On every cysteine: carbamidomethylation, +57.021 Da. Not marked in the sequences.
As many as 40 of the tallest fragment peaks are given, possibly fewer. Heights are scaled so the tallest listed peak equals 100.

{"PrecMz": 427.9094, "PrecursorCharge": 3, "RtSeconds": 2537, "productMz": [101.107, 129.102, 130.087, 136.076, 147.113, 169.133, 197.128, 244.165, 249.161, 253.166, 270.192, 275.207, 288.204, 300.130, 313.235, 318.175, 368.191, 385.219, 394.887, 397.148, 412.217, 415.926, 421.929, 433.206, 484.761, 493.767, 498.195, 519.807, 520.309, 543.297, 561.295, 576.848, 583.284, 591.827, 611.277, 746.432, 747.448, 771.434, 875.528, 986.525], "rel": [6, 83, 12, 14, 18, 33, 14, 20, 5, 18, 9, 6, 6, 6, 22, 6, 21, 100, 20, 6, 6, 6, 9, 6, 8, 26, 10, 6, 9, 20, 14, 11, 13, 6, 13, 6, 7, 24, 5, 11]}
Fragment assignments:
imm K	101.107
y1-H2O	129.102
y1-NH3	130.087
y1	147.113
a2	169.133
b2	197.128
y3	318.175
y12+++	394.887
int PVGGT	412.217
y4	433.206
y10-H2O++	484.761
y10++	493.767
y11++	543.297
y5	561.295
y12++	591.827
y7	771.434
y10	986.525
First choice: VPVGGTPIKDNGK (prob. 0.99)
PTMs: none
Molecular formula: C56H96N16O18
Intensity explained: 49%
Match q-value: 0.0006
Organism: Saccharomyces cerevisiae
Stretches of unproven order: G4-T6, P7-I8, N11-G12

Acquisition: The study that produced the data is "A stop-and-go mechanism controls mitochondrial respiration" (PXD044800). Organism of origin: Saccharomyces cerevisiae. Sample details: material: mitochondria. Digestion was done with trypsin. Spectra from Orbitrap Exploris 480.